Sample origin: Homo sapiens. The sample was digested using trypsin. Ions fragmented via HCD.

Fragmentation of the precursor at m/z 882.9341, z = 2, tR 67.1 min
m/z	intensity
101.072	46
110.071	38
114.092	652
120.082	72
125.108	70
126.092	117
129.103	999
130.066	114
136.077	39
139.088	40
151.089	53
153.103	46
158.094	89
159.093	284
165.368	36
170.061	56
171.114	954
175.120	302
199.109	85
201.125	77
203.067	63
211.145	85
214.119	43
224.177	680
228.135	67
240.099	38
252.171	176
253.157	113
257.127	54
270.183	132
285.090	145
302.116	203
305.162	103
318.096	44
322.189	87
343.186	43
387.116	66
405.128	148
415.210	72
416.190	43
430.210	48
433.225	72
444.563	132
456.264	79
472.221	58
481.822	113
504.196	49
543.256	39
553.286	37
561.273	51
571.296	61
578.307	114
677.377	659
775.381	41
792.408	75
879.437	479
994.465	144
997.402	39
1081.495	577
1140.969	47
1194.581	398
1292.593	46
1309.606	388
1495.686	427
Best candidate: (ac)-VKWDISDSDVQQFR [90%]
Modified residues: acetylation on the N-terminus | Molecular formula: C78H117N21O26 | Error: +3.3 ppm | Share of listed intensity explained: 59% | Bonds covered: 11 of 13 | Residues the ladder does not order: V1-K2
Ion assignments:
101.072	Q immonium
114.092	a(1)
120.082	F immonium
158.094	y(1)-NH3
159.093	W immonium
175.120	y(1)
201.125	int. IS
203.067	int. SD
228.135	int. VQ
252.171	b(2)-H2O
253.157	b(2)-NH3
257.127	int. QQ
270.183	b(2)
302.116	int. WD
305.162	y(2)-NH3
318.096	int. DSD
322.189	y(2)
405.128	int. SDSD
430.210	int. KWD
433.225	y(3)-NH3
456.264	b(3)
553.286	b(4)-H2O
571.296	b(4)
578.307	y(4)
677.377	y(5)
775.381	y(6)-NH3
792.408	y(6)
879.437	y(7)
994.465	y(8)
1081.495	y(9)
1194.581	y(10)
1292.593	y(11)-NH3
1309.606	y(11)
1495.686	y(12)